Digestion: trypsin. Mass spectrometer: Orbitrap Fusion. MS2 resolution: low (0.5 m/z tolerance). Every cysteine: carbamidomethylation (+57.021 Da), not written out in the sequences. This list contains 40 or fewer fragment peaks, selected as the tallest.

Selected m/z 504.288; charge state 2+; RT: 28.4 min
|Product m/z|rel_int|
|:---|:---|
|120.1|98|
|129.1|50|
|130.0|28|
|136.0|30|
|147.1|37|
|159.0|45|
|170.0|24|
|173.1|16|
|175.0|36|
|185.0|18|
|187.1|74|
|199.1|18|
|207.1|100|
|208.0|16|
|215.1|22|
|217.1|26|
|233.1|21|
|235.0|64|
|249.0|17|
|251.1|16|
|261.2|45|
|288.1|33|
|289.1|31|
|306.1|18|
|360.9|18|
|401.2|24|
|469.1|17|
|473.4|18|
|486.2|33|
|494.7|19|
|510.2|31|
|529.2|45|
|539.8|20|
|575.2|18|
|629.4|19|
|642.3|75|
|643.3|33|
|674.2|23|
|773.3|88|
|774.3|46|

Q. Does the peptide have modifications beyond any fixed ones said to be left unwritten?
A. No modifications to list.

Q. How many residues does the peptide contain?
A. Residues: 8.

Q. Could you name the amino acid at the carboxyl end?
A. Arginine [R].

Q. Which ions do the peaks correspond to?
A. y1 = 175.0 | y2 = 288.1 | y3 = 401.2 | y4 = 529.2 | y5 = 642.3 | y6 = 773.3 | b2 = 235.0 | b2-H2O = 217.1 | a2 = 207.1 | immonium F = 120.1 | y5 M+1 = 643.3 | y6 M+1 = 774.3

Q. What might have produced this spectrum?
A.
  SFMLQLLR	0.99

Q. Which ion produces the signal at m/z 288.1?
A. Assignment for m/z 288.1: y2, i.e. the last 2 residues (LR), charge 1+.

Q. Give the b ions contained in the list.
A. b2.